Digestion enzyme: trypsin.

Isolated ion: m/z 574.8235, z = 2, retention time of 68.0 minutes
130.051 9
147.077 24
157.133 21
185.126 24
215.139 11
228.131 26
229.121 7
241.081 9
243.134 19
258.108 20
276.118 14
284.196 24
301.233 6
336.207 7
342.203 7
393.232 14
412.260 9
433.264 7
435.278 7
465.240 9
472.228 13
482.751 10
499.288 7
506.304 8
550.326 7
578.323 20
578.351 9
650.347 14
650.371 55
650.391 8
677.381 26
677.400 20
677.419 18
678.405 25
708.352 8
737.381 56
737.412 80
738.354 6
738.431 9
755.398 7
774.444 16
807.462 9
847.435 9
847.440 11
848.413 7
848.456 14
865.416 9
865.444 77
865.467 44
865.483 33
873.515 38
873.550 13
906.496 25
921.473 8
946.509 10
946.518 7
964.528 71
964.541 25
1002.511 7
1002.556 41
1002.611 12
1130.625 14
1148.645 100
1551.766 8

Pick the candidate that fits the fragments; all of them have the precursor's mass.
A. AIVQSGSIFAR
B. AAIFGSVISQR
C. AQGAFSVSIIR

A, AIVQSGSIFAR.

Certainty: 99%
Ion assignments: 157.133 = a2, 185.126 = b2, 284.196 = b3, 393.232 = y3, 412.260 = b4, 499.288 = b5, 506.304 = y4, 650.371 = y6, 737.381 = y7, 847.440 = y8-18, 848.413 = y8-17, 865.444 = y8, 946.509 = y9-18, 964.528 = y9, 1148.645 = precursor